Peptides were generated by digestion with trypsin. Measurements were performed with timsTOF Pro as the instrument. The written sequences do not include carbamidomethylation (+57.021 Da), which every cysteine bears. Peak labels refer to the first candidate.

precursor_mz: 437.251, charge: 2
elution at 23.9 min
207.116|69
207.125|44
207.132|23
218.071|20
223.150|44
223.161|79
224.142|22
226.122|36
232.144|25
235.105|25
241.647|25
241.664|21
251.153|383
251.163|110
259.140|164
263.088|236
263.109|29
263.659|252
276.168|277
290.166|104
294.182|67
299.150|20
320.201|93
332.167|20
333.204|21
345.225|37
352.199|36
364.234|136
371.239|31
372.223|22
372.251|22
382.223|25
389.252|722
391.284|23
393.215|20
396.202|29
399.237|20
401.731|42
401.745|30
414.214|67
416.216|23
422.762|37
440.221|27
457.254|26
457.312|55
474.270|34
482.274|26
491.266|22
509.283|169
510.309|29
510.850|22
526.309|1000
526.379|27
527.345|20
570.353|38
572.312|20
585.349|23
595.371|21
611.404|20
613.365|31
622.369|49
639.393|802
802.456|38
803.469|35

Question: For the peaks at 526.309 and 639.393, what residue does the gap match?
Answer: The match is leucine or isoleucine (L/I): gap 113.084, residue mass 113.084.

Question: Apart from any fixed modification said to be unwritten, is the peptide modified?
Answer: No.

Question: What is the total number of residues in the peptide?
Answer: 7 amino acid residues.

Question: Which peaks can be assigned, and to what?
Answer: 276.17 -> y2 +TR | 389.25 -> y3 +I | 526.31 -> y4 +H | 263.66 -> y4++ | 639.39 -> y5 +L | 320.20 -> y5++ | 802.46 -> y6 +Y | 401.73 -> y6++ | 235.11 -> b2 +AY | 259.14 -> y2-NH3 | 371.24 -> y3-H2O | 372.22 -> y3-NH3 | 509.28 -> y4-NH3 | 622.37 -> y5-NH3 | 393.22 -> y6-NH3++ | 207.12 -> a2 | 251.15 -> int. LH | 352.20 -> int. HIT | 364.23 -> int. LHI | 414.21 -> int. YLH

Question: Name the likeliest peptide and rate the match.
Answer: AYLHITR [probable, 95%]

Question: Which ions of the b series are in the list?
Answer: b2.